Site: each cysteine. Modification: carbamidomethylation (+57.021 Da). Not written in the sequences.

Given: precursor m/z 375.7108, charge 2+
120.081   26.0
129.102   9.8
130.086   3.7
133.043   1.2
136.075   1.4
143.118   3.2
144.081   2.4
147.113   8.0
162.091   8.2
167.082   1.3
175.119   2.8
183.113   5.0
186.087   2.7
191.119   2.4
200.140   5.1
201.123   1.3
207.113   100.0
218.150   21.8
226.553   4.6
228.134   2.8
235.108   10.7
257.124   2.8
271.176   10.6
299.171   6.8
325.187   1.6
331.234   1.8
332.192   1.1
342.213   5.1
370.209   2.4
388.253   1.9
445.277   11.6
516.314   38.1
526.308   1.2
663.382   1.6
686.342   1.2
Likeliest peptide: SFAGGIAK
Estimated probability: 0.99
Monoisotopic mass: 749.4072 Da; Share of listed intensity explained: 82%; Cleavages seen: 7 of 7; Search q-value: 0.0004; From protein: Thiamine ABC transporter substrate-binding protein (CBS1_09250, A0ABX5QUD6); Location: 31-38; Neutral mass: 749.407 Da; Order taken from the database: none
Ion assignments: Imm-F = 120.08, y1-H2O = 129.10, y1-NH3 = 130.09, y1 = 147.11, AGG internal = 186.09, y2-H2O = 200.14, y2-NH3 = 201.12, a2 = 207.11, y2 = 218.15, GGI internal = 228.13, b2 = 235.11, AGGI internal = 299.17, y3 = 331.23, y7++ = 332.19, y4 = 388.25, y5 = 445.28, y6 = 516.31, y7 = 663.38

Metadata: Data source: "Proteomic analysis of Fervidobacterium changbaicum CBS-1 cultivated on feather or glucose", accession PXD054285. Taxonomy: Fervidobacterium changbaicum. Sample conditions: strain: CBS-1; genome: CP026721. The proteins were cleaved with trypsin. Instrument used: Orbitrap Exploris 480.